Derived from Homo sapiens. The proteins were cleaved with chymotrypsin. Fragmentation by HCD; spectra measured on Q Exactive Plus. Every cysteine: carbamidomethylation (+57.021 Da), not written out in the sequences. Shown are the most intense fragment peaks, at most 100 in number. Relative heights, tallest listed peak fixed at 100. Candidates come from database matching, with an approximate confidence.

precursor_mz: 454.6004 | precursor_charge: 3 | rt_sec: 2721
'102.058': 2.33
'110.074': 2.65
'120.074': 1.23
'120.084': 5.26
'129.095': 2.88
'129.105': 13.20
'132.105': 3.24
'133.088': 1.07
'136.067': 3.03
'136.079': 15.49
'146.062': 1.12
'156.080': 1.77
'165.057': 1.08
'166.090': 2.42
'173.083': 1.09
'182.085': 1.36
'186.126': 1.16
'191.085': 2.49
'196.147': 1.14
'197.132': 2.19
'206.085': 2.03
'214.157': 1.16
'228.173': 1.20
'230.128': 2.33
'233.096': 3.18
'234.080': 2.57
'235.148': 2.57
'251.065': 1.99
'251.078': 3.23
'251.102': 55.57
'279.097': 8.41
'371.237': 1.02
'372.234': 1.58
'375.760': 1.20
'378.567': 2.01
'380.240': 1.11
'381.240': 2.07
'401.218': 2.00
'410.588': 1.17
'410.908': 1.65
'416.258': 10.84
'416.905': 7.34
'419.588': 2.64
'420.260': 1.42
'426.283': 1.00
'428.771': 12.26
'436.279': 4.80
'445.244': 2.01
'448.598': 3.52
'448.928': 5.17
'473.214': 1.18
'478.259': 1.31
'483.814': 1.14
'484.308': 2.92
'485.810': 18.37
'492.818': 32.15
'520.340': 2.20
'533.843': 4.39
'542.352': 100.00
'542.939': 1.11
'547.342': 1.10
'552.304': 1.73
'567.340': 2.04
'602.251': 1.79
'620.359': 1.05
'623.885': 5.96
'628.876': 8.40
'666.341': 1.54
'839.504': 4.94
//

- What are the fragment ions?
  380.24 -> y6^2; 428.77 -> y7^2 +P; 492.82 -> y8^2 +K; 542.35 -> y9^2 +V; 623.89 -> y10^2 +Y; 416.26 -> y10^3; 279.10 -> b2 +DY; 371.24 -> y6-H2O^2; 839.50 -> y7-NH3; 420.26 -> y7-NH3^2; 483.81 -> y8-H2O^2; 484.31 -> y8-NH3^2; 533.84 -> y9-NH3^2; 251.10 -> a2; 448.60 -> precursor-H2O^3; 448.93 -> precursor-NH3^3

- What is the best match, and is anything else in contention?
    DYVKPRLRTTI, 99%